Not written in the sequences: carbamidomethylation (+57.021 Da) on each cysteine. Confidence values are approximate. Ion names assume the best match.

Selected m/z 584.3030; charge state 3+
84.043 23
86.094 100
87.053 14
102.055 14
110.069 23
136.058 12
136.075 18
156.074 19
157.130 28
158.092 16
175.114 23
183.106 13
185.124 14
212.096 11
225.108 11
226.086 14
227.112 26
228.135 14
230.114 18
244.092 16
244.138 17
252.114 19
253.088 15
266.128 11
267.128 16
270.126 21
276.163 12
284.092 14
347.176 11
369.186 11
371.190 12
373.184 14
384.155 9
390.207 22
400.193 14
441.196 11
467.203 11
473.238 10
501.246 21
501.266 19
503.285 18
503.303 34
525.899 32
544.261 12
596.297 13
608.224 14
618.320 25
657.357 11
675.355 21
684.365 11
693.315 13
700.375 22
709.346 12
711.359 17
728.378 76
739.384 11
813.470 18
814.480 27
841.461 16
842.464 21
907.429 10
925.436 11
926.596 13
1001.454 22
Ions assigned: 156.07 (y1); 369.19 (y3); 244.14 (b2); 501.25 (b4); 728.38 (b6); 841.46 (b7); 227.11 (b2-NH3); 700.38 (a6); 84.04 (imm(E-H2O)); 86.09 (imm(L/I)); 102.06 (imm(E)); 110.07 (imm(H))
Potential peptides:
#1 SRQELNLLNAQDVNH [0.60]

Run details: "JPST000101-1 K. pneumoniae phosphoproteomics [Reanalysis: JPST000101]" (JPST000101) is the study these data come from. Species: Klebsiella pneumoniae. Sample details: extract: phosphopeptide enrichment. Protease for the digest: trypsin. Instrument | TripleTOF 5600.